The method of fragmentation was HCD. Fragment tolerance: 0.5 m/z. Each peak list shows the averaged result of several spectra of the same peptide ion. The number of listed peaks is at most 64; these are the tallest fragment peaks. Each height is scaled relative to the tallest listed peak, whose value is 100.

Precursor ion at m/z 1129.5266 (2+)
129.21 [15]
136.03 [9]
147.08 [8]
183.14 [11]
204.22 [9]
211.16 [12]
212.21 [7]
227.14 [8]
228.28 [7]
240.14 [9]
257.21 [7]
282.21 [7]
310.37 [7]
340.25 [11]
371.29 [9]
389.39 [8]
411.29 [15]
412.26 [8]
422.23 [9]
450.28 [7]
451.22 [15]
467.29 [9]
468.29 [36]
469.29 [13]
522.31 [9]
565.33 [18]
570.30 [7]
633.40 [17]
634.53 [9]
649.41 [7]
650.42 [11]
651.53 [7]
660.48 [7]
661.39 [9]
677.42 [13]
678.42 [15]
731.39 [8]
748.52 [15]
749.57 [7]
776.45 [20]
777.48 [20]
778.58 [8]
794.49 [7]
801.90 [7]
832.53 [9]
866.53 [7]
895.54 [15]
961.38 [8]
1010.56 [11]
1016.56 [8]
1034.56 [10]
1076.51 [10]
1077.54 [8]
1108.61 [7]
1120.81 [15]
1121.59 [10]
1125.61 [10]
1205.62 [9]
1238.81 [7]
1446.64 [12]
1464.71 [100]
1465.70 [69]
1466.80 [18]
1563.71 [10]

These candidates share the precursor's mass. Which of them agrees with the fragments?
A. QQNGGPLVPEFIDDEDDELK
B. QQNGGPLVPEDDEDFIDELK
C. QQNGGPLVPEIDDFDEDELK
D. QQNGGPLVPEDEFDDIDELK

The answer is C. b and y ions matched: 9 for A, 8 for B, 13 for C and 8 for D.

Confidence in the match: 99%
Assigned peaks: 129.21 y1-H2O; 147.08 y1; 240.14 b2-NH3; 257.21 b2; 371.29 b3; 389.39 y3; 411.29 b4-NH3; 467.29 b5-H2O; 468.29 b5-NH3; 469.29 b5-NH3+i; 565.33 b6-NH3; 633.40 y5; 634.53 y5+i; 677.42 b7-H2O; 678.42 b7-NH3; 731.39 y6-NH3; 748.52 y6; 749.57 y6+i; 776.45 b8-H2O; 777.48 b8-NH3; 778.58 b8-NH3+i; 794.49 b8; 895.54 y7; 1010.56 y8; 1108.61 y9-NH3; 1120.81 precursor-H2O^2; 1125.61 y9; 1238.81 y10; 1446.64 y12-H2O; 1464.71 y12; 1465.70 y12+i; 1563.71 y13